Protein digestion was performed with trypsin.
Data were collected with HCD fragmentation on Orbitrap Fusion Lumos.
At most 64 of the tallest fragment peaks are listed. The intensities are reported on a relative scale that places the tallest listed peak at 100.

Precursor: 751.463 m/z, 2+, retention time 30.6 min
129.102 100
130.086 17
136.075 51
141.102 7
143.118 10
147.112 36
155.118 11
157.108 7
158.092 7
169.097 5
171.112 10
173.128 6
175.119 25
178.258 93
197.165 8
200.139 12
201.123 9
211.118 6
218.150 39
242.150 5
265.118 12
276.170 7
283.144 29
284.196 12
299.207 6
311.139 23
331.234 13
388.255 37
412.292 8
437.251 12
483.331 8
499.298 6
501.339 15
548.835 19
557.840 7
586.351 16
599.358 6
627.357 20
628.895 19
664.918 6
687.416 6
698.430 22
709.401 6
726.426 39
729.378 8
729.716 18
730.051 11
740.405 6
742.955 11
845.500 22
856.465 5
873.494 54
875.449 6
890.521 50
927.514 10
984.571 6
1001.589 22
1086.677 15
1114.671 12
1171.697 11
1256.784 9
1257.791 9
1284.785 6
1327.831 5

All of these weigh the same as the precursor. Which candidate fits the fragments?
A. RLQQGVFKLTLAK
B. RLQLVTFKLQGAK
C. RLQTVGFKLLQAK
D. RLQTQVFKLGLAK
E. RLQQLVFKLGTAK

Selected: D, RLQTQVFKLGLAK.

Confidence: 0.99
Annotation: [(129.10, "y1-H2O"), (130.09, "y1-NH3"), (147.11, "y1"), (200.14, "y2-H2O"), (201.12, "y2-NH3"), (218.15, "y2"), (242.15, "internal GLA"), (284.20, "internal LGL"), (299.21, "internal KLG"), (331.23, "y3"), (388.26, "y4"), (412.29, "internal KLGL"), (437.25, "b7++"), (499.30, "b4"), (501.34, "y5"), (548.84, "b9-H2O++"), (557.84, "b9++"), (586.35, "b10++"), (599.36, "a5"), (627.36, "b5"), (698.43, "a6"), (709.40, "b6-NH3"), (726.43, "b6"), (742.96, "precursor-NH3++"), (845.50, "a7"), (856.47, "b7-NH3"), (873.49, "b7"), (984.57, "b8-NH3"), (1001.59, "b8"), (1086.68, "a9"), (1114.67, "b9"), (1171.70, "b10"), (1256.78, "a11"), (1257.79, "a11 13C"), (1284.79, "b11")]